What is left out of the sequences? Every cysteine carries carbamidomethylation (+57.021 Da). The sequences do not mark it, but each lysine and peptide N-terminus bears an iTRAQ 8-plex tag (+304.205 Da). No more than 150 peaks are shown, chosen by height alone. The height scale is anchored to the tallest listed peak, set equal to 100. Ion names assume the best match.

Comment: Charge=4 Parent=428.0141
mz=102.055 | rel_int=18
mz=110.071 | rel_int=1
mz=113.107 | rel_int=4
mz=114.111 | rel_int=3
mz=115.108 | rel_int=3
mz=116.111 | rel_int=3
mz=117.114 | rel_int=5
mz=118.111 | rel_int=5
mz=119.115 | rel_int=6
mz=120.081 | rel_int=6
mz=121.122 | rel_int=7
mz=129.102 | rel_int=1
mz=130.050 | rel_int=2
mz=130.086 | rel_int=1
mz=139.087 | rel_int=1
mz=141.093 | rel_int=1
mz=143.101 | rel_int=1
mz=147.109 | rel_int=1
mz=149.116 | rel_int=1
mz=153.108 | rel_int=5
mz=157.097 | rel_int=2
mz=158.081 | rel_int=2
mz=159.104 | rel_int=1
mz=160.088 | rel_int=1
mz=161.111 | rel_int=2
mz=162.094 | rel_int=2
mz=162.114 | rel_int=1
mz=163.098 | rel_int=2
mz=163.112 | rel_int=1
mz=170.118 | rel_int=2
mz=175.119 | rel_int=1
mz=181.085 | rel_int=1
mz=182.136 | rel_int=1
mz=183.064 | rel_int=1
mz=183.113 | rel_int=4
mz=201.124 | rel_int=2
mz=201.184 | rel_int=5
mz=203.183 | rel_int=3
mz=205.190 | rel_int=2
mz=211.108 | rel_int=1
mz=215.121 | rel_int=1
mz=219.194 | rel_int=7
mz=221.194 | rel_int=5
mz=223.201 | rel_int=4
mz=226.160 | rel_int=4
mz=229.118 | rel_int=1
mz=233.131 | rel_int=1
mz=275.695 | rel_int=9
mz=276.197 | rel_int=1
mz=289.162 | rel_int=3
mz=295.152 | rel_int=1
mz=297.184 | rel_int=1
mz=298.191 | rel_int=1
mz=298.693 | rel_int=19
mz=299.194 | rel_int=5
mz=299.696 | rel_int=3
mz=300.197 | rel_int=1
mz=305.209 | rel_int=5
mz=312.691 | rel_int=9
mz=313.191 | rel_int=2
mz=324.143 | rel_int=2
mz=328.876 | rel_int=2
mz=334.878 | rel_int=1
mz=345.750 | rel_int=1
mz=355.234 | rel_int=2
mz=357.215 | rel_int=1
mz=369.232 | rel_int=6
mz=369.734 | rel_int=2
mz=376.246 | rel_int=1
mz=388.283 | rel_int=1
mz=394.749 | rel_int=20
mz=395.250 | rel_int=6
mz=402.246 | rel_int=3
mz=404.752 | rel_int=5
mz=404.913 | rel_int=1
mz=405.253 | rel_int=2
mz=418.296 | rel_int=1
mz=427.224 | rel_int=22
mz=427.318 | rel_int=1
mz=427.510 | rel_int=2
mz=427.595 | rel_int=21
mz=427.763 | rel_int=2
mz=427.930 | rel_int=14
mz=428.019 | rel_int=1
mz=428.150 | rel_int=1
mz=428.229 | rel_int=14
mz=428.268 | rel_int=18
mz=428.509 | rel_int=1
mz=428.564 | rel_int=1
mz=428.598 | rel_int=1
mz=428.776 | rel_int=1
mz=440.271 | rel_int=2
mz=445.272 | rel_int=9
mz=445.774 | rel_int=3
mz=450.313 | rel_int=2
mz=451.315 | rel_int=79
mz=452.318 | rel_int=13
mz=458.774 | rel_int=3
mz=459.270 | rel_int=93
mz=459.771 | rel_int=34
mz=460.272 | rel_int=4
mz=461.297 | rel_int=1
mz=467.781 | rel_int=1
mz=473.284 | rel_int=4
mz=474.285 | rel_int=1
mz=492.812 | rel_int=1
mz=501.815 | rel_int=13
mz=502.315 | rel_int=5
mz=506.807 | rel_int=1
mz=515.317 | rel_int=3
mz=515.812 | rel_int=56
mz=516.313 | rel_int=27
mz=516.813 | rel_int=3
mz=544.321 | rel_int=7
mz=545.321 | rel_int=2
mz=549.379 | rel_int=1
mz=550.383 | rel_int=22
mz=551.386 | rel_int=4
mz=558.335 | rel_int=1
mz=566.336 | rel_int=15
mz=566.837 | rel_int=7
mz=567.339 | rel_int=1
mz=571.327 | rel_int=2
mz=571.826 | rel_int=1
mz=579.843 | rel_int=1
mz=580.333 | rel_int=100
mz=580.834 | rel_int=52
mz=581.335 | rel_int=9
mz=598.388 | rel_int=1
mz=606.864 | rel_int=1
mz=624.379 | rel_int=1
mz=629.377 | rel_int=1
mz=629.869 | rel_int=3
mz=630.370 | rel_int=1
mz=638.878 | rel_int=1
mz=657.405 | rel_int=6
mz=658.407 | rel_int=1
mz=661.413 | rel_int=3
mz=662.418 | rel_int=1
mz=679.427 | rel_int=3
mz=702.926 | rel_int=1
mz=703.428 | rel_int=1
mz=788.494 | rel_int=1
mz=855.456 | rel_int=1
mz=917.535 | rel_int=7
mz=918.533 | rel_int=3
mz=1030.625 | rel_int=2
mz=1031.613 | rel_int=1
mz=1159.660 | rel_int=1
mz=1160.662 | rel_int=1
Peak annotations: 451.32 y1, 226.16 y1²⁺, 550.38 y2, 275.70 y2²⁺, 679.43 y3, 418.30 b1, 788.49 b4, 394.75 b4²⁺, 917.54 b5, 459.27 b5²⁺, 1030.63 b6, 515.81 b6²⁺, 1159.66 b7, 580.33 b7²⁺, 629.87 b8²⁺, 661.41 y3-H2O, 506.81 b6-H2O²⁺, 571.33 b7-H2O²⁺, 201.12 internal EV-CO, 211.11 internal EV-H2O, 229.12 internal EV, 102.06 E immonium, 305.21 cleaved tag, 113.11 reporter ion, 114.11 reporter ion, 115.11 reporter ion, 116.11 reporter ion, 117.11 reporter ion, 118.11 reporter ion, 119.12 reporter ion, 121.12 reporter ion, 276.20 y2²⁺ iso1, 395.25 b4²⁺ iso1, 452.32 y1 iso1, 459.77 b5²⁺ iso1, 460.27 b5²⁺ iso2, 516.31 b6²⁺ iso1, 516.81 b6²⁺ iso2, 551.39 y2 iso1, 571.83 b7-H2O²⁺ iso1, 580.83 b7²⁺ iso1, 581.34 b7²⁺ iso2, 630.37 b8²⁺ iso1, 662.42 y3-H2O iso1, 918.53 b5 iso1, 1160.66 b7 iso1
Possible peptides:
* LRVDEIEVK	almost certain, 99%
Calculated mass: 1708.0344 Da; Precursor mass error: -4.2 ppm; Intensity explained: 64%; Bonds covered: 6 of 8; Protein: Acetyl-coa carboxylase (ACC1, B7G7S4); Position in protein: 1306-1314; Organism: Phaeodactylum tricornutum; Measured neutral mass: 1708.027 Da; Stretches of unproven order: R2-D4

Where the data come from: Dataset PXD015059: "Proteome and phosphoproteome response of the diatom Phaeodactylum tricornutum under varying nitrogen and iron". Taxonomy: Phaeodactylum tricornutum. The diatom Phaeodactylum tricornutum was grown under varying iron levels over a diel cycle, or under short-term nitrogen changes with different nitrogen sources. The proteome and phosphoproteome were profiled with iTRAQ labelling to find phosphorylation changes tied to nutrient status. Enzyme: trypsin. MS used: LTQ Orbitrap Velos.